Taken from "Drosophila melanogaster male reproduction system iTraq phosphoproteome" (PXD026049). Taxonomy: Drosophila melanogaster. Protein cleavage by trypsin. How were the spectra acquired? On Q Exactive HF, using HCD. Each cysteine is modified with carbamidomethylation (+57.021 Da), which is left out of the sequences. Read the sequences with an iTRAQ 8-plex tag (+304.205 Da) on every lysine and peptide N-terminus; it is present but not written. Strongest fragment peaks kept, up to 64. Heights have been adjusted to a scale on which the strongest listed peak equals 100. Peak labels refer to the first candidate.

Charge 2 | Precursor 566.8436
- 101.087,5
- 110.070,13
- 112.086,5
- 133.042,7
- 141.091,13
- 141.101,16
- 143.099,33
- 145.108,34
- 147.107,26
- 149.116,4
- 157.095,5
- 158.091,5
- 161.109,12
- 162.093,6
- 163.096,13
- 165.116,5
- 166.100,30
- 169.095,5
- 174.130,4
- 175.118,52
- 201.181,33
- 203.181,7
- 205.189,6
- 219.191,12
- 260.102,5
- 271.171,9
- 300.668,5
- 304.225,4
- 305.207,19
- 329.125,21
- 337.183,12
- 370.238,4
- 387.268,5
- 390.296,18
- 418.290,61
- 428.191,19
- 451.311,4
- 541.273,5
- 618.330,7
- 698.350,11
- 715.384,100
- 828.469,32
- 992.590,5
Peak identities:
175.118,y1+ +R
387.268,y3+ +VL
618.330,y5+ +AC
715.384,y6+ +P
418.290,b1+ +I
158.091,y1-NH3+
271.171,y2-NH3+
370.238,y3-NH3+
698.350,y6-NH3+
390.296,a1+
329.125,int. PAC
428.191,int. PACV
541.273,int. PACVL
112.086,immonium R-NH3
133.042,immonium C(cam)
305.207,intact tag
Putative peptide: IPACVLR (0.90)
Precursor mass error: -1.3 ppm | Bonds covered: 4 of 6 | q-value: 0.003